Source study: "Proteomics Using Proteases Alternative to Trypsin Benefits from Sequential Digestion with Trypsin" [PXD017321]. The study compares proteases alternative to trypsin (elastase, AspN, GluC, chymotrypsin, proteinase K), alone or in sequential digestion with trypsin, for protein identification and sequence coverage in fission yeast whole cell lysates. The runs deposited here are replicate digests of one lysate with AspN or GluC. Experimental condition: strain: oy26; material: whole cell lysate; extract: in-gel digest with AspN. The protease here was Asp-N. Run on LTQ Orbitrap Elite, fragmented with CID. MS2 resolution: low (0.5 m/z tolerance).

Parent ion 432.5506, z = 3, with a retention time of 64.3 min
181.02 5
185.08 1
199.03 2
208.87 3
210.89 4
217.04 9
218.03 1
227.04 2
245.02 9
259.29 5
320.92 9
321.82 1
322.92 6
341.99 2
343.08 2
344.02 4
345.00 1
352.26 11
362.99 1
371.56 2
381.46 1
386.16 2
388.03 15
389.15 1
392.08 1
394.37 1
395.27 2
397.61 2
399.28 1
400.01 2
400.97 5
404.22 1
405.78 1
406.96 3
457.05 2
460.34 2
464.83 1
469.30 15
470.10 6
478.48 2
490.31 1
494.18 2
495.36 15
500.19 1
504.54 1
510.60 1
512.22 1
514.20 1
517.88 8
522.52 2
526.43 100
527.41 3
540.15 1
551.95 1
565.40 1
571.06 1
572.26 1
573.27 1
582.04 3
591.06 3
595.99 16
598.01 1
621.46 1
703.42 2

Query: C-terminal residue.
Threonine, T.

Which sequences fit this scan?
1. DENYAWLRKT	secure

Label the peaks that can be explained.
a2 at 217.04 | b2-H2O at 227.04 | b2 at 245.02 | y5 2+ at 352.26 | y6 2+ at 388.03 | y7 2+ at 469.30 | y8 2+ at 526.43 | y9 2+ at 591.06

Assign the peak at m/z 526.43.
The m/z 526.43 peak is y8 2+, meaning the last 8 residues (NYAWLRKT), charge 2+.

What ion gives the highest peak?
m/z 526.43: y8 2+, the last 8 residues (NYAWLRKT), charge 2+.

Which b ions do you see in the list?
b2.

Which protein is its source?
Phenylalanine--tRNA ligase beta subunit (frs1, O42849), residues 411 to 420.